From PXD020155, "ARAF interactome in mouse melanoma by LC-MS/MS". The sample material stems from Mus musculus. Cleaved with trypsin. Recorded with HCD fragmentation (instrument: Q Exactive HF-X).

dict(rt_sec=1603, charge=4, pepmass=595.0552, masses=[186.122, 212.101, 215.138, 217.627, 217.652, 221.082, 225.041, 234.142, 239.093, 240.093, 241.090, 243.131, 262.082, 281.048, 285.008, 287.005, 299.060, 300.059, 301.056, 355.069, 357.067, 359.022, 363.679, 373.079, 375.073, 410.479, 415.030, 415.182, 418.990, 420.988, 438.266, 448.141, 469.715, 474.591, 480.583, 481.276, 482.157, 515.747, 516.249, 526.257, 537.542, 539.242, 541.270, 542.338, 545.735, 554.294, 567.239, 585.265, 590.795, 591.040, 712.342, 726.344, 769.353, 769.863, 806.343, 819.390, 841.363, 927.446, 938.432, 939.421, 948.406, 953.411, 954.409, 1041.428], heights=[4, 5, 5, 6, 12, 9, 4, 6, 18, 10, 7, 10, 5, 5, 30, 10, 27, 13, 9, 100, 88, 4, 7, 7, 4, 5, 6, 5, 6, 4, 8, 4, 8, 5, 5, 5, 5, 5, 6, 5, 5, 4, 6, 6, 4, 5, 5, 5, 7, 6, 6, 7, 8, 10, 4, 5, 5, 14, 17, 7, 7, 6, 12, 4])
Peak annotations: {"541.27": "y4", "726.34": "y6 +GQ", "363.68": "y6(2+)", "841.36": "y7 +D", "938.43": "y8 +P", "469.72": "y8(2+)", "526.26": "y9(2+) +L", "537.54": "y18(4+)", "482.16": "b4", "415.18": "b7(2+) +IPH", "480.58": "b12(3+)", "590.80": "precursor-17(4+)", "591.04": "precursor-17(4+)+i"}
Peptide candidates:
1) DDNHIPHLKQKLPDGQHQEK, probability 90%
Mods: none; Theoretical neutral mass: 2376.1935 Da; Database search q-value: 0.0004; Source protein: Myotubularin-related protein 13 (Sbf2, E9PXF8); Residues: 690-709; Observed mass: 2376.192 Da